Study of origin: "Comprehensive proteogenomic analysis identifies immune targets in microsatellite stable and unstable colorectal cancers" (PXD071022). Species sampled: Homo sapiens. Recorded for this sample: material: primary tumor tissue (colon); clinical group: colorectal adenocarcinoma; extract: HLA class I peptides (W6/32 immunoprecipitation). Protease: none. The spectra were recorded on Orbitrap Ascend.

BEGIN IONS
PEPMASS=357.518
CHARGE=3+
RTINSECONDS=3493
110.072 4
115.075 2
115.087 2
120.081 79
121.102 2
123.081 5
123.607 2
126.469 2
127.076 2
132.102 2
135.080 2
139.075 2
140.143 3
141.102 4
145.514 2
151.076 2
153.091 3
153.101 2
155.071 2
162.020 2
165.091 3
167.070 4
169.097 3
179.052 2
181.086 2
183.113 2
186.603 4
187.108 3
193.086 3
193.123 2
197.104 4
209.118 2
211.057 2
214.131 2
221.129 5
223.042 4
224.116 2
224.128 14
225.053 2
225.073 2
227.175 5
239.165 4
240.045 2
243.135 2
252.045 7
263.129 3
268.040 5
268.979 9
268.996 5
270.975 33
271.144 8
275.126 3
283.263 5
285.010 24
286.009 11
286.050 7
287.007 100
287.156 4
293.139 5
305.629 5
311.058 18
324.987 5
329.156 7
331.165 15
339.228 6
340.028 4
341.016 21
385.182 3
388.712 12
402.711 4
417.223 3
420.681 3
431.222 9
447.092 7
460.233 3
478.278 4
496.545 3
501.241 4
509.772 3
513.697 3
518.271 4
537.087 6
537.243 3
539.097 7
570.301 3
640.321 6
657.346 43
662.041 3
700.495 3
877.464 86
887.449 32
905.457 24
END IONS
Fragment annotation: y4 570.30; b2 214.13; b3 329.16; b5 501.24; b6 657.35; b7++ 402.71; b8 905.46; b2-NH3 197.10; b6-NH3 640.32; b8-H2O 887.45; a8 877.46; imm F 120.08
Proposed peptide: GRDATRFTF 99%
PTMs: none; Formula: C47H71N15O14; Calculated monoisotopic mass: 1069.5305 Da; Intensity explained: 37%; Cleavages seen: 6 of 8; Organism: Homo sapiens; Order taken from the database: G1-R2, A4-T5